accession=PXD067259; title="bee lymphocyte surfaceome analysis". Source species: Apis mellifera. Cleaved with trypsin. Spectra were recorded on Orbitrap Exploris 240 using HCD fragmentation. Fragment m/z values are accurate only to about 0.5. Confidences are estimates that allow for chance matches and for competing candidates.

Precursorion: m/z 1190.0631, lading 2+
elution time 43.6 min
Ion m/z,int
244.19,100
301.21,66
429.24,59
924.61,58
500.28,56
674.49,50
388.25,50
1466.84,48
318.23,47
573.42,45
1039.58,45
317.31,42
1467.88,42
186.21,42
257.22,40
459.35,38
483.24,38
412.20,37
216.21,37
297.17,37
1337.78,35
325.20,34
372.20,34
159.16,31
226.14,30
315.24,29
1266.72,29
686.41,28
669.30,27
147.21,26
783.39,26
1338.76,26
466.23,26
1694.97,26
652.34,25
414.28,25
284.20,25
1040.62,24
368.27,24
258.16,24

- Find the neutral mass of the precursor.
  2378.112 Da, from (m/z − 1.00728) × 2.

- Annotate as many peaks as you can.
  147.21 [y1] | 159.16 [immonium W] | 216.21 [a2] | 226.14 [b2-H2O] | 244.19 [b2] | 284.20 [b3-NH3] | 301.21 [b3] | 317.31 [y3] | 388.25 [y4] | 412.20 [b4-NH3] | 429.24 [b4] | 459.35 [y5] | 483.24 [b5-NH3] | 500.28 [b5] | 573.42 [y6] | 669.30 [b6-NH3] | 674.49 [y7] | 686.41 [b6] | 783.39 [b7-NH3] | 924.61 [y9] | 1039.58 [y10] | 1040.62 [y10 13C] | 1266.72 [y12] | 1337.78 [y13] | 1338.76 [y13 13C] | 1466.84 [y14] | 1467.88 [y14 13C]

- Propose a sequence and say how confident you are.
  1. NEGQAWNIEANIDSYTNAAAVK - 0.99

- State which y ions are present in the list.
  y1, y3, y4, y5, y6, y7, y9, y10, y12, y13 and y14.

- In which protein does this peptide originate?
  Hexamerin 70a (Hex70a, A0A8U0WQF3), residues 59 to 80.

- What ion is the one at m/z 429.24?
  The ion at m/z 429.24 is b4, corresponding to the first 4 residues (NEGQ), charge 1+.

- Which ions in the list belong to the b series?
  b2, b3, b4, b5 and b6.